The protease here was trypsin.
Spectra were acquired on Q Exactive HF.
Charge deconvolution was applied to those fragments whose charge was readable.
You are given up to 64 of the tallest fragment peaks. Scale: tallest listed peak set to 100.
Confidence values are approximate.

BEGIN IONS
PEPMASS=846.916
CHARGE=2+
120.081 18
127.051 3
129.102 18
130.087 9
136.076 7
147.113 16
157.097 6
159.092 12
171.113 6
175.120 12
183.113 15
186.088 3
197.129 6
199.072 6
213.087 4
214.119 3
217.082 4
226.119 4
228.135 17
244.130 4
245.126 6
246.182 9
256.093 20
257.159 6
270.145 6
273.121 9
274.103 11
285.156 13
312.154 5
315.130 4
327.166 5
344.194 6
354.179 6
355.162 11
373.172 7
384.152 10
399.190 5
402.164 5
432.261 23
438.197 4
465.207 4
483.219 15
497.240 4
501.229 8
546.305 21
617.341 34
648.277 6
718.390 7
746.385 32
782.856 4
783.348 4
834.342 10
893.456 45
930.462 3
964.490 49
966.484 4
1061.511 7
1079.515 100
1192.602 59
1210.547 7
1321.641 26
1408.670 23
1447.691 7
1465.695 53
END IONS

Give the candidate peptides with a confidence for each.
GAVGSEIDAFEANWVK
ID confidence: 0.99
Not ruled out: none

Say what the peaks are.
147.11	y1
246.18	y2
432.26	y3
546.31	y4
617.34	y5
746.39	y6
893.46	y7
964.49	y8
1079.52	y9
1192.60	y10
1321.64	y11
1408.67	y12
1465.70	y13
228.14	b3
285.16	b4
501.23	b6
129.10	y1-H2O
130.09	y1-NH3
1061.51	y9-H2O
1447.69	y13-H2O
354.18	b5-H2O
483.22	b6-H2O
257.16	a4
157.10	int(VG)
171.11	int(AV)
186.09	int(AN)
199.07	int(SE-H2O)
217.08	int(SE)
226.12	int(VGS-H2O)
244.13	int(VGS)
256.09	int(GSE-H2O)
274.10	int(GSE)
315.13	int(EAN)
373.17	int(VGSE)
120.08	immonium F
159.09	immonium W

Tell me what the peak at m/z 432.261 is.
m/z 432.261 is assigned as y3, that is, the last 3 residues (WVK), charge 1+.

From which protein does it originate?
methylisocitrate lyase (VDGE_02768, A0A444RWD2), residues 383 to 398 (not unique: other genes encoding it, 1).

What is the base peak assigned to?
The signal at m/z 1079.515 corresponds to y9, namely the last 9 residues (DAFEANWVK), charge 1+.

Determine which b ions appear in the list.
b3, b4 and b6.